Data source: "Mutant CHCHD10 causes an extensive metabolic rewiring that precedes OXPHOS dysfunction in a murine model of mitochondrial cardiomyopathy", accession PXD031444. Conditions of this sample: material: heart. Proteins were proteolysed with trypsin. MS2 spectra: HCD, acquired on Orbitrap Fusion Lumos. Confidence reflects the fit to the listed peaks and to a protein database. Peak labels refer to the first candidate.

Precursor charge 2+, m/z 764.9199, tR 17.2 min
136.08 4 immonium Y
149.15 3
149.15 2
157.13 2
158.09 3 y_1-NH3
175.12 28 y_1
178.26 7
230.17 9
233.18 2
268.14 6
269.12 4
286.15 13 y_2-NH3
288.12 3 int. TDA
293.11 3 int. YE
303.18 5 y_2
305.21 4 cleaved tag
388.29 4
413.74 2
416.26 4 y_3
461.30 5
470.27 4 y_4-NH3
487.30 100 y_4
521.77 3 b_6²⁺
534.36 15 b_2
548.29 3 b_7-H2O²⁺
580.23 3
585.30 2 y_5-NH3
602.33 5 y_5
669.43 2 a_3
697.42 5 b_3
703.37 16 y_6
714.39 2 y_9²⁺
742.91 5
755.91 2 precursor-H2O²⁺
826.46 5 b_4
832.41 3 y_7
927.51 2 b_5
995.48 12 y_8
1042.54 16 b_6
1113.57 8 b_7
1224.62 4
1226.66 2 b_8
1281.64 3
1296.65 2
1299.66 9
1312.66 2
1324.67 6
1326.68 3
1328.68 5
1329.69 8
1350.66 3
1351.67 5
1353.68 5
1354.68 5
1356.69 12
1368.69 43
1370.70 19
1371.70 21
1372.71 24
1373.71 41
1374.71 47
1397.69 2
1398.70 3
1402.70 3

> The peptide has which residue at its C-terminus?
The residue is arginine (R).

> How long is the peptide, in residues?
10 residues long.

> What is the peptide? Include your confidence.
TK(+304.21)YETDAIQR [99%]

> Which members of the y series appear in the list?
y1, y2, y3, y4, y5, y6, y7, y8 and y9.

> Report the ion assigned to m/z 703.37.
m/z 703.37 = y_6; the last 6 residues (TDAIQR), charge 1+.